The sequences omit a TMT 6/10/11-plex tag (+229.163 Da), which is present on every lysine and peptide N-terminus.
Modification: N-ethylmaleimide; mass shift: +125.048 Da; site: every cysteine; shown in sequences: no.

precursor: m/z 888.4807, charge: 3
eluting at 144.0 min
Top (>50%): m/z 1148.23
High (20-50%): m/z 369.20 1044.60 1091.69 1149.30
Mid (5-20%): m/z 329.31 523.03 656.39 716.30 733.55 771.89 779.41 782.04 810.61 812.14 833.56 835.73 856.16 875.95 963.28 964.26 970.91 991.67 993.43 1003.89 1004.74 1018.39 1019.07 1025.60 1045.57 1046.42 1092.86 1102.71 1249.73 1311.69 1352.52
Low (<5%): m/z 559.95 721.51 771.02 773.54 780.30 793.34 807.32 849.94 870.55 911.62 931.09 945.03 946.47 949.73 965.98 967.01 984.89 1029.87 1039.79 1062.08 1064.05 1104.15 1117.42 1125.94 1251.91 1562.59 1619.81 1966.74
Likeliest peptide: VPPPLPDVPGICMVDPEALPPR
Posterior probability: 90%
Elemental formula: C119[13C]4H196N27[15N]O33S2
Error: +5.1 ppm
Bonds covered: 9 of 21
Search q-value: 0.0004
Protein: Microtubule-associated protein 1S (Map1s, Q8C052)
Residues: 743-764
Organism: Mus musculus
What each peak is: 329.31 is b1; 369.20 is y3; 656.39 is b11 2+; 733.55 is b5 or y12 2+; 779.41 is y7; 780.30 is y7 13C; 810.61 is y14 2+; 965.98 is y17 2+; 991.67 is b16 2+; 993.43 is y9; 1044.60 is b8; 1045.57 is b8 13C; 1062.08 is y19-H2O 2+; 1091.69 is b18 2+; 1148.23 is b19 2+; 1311.69 is b11; 1352.52 is y11; 1619.81 is y14

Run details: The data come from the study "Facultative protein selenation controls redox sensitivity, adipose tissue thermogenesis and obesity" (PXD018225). The sample material stems from Mus musculus. The peptides come from proteins digested with trypsin. These are CID spectra acquired on LTQ Orbitrap Velos. Expect fragment mass errors of up to 0.5 m/z.